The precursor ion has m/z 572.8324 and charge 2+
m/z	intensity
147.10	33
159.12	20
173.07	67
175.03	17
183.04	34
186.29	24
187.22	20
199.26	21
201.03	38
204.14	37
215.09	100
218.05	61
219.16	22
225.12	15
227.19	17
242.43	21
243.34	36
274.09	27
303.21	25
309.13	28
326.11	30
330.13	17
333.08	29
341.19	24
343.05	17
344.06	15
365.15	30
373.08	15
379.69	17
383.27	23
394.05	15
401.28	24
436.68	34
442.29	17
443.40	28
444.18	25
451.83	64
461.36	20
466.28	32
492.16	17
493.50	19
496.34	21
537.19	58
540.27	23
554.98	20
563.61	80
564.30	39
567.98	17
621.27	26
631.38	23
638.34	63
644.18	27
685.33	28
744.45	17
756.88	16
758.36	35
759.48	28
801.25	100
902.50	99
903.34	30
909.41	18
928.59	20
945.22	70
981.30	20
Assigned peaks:
y1 147.10
a2 215.09
y2 218.05
b2-H2O 225.12
b3-H2O 326.11
y3 333.08
a4 or y7^2+ 373.08
b4 or y8^2+ 401.28
y9^2+ 451.83
y4 461.36
precursor-H2O^2+ 563.61
y6 631.38
y7 744.45
y8 801.25
y9 902.50
y9 M+1 903.34
b9-H2O 909.41
Candidates:
#1 EITGLGLKDAK (confidence 99%)
Mods: none
Share of listed intensity explained: 37%
Cleavages seen: 8 of 10
Taxon: Filifactor alocis
Measured neutral mass: 1143.650 Da
Order not shown by the fragments: E1-I2, G6-L7

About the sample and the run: The analysed material came from Filifactor alocis. Conditions of this sample: material: cells; medium: fastidious anaerobe agar; time: 3 days; extract: tryptic digest (PreOmics iST). The enzyme used for digestion was trypsin. Spectra were acquired by HCD fragmentation; the instrument was Orbitrap Fusion. Expect fragment mass errors of up to 0.5 m/z.